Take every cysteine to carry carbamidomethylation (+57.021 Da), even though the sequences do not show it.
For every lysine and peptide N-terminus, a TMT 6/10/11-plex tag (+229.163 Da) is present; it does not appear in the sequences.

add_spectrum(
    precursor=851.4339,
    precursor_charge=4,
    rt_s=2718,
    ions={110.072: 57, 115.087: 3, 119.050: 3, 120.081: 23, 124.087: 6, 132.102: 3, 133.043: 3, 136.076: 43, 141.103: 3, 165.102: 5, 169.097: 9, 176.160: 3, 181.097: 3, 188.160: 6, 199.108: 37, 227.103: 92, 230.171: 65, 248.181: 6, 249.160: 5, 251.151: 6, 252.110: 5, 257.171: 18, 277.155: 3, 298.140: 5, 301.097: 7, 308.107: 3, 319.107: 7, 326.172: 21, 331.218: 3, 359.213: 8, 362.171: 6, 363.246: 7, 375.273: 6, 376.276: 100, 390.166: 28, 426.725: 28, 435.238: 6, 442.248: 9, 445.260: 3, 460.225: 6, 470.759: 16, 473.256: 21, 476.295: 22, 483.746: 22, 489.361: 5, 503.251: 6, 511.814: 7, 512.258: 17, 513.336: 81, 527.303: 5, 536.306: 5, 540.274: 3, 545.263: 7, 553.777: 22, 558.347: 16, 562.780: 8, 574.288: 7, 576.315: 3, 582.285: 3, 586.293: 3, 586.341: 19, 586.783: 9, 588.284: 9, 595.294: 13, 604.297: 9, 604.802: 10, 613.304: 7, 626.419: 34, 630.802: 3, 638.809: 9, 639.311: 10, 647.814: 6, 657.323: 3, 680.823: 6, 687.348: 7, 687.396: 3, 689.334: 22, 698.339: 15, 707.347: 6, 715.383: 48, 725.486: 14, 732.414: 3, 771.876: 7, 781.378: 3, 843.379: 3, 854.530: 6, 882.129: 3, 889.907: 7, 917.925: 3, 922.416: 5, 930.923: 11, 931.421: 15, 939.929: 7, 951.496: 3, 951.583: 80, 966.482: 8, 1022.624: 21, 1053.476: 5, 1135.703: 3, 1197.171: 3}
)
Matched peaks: imm. H at 110.072 | imm. F at 120.081 | imm. C(cam) at 133.043 | imm. Y at 136.076 | AP-28 internal at 141.103 | AP internal at 169.097 | TP-18 internal at 181.097 | TP internal at 199.108 | PE internal at 227.103 | cleaved tag at 230.171 | YL-28 internal at 249.160 | LH internal at 251.151 | HN internal at 252.110 | y2^2 at 257.171 | YL internal at 277.155 | APE internal at 298.140 | CGT-18 internal at 301.097 | FC internal at 308.107 | CGT internal at 319.107 | PEV internal at 326.172 | a1 at 331.218 | b1 at 359.213 | y4^2 at 363.246 | y1 at 376.276 | PEY internal at 390.166 | b5^2 at 426.725 | a2 at 445.260 | b2 at 473.256 | y6^2 at 476.295 | b6^2 at 483.746 | b7-18^2 at 503.251 | y7^2 at 511.814 | b7^2 at 512.258 | y2 at 513.336 | b8-18^2 at 553.777 | a3 at 558.347 | b8^2 at 562.780 | PEYLA internal at 574.288 | PEVLH internal at 576.315 | b3 at 586.341 | b9-18^2 at 604.297 | b9-18^2 M+1 at 604.802 | b9^2 at 613.304 | y3 at 626.419 | b10-18^2 at 647.814 | b11-18^2 at 698.339 | b11^2 at 707.347 | b4 at 715.383 | y4 at 725.486 | b12-18^2 at 771.876 | y5 at 854.530 | b15-18^2 at 930.923 | b15-17^2 at 931.421 | b15^2 at 939.929 | y6 at 951.583 | b6 at 966.482 | y7 at 1022.624 | y8 at 1135.703
Putative peptide: ENIEHNGTTSTFCGTPEYLAPEVLHK
How sure: almost certain
Mods: only the fixed ones
Precursor mass error: +2.9 ppm
Matched intensity: 82%
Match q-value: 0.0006
Source protein: Serine/threonine-protein kinase Sgk1 (Sgk1, Q9WVC6)
Observed mass: 3401.706 Da

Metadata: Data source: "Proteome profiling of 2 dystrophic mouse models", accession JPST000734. Species sampled: Mus musculus. Recorded for this sample: strain: C57BL/6 background; material: tibialis anterior muscle; health: mixed: healthy and Duchenne muscular dystrophy models; time: 16 weeks of age; multiplexed genotypes: wild type, mdx, mdx52 (3 mice each); fraction: IEF fraction 72. The peptides come from proteins digested with trypsin. Which instrument and fragmentation? Q Exactive and HCD.